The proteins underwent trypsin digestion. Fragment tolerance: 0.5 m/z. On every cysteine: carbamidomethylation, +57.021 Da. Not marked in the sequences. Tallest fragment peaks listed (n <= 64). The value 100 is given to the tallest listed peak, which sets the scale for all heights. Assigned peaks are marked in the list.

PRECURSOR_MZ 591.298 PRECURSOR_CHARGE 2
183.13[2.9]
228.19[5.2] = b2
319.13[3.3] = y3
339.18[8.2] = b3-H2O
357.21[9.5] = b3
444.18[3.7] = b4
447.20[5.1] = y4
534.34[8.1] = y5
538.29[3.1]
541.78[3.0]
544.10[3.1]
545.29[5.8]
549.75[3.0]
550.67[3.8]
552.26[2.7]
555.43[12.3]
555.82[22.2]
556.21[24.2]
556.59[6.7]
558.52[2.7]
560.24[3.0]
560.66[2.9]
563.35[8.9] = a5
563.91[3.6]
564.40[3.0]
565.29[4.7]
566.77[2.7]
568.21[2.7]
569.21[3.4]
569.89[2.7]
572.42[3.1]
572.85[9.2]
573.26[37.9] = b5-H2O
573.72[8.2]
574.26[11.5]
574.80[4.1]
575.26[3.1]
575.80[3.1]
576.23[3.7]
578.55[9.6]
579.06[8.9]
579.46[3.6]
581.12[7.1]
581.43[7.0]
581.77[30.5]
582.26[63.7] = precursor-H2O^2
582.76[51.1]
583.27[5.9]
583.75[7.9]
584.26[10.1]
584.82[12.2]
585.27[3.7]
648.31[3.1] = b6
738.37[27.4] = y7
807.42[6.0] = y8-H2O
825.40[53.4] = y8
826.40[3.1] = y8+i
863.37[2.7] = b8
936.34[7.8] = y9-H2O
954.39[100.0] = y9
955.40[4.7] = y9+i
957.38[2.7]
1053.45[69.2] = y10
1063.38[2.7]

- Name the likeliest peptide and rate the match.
  KVESFGSQSGR
ID confidence: confident
Alternative assignments: -

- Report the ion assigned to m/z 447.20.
  m/z 447.20: y4, the last 4 residues (QSGR), charge 1+.

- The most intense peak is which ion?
  At m/z 954.39 the ion is y9, which denotes the last 9 residues (ESFGSQSGR), charge 1+.

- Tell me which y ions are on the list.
  y3, y4, y5, y7, y8, y9 and y10.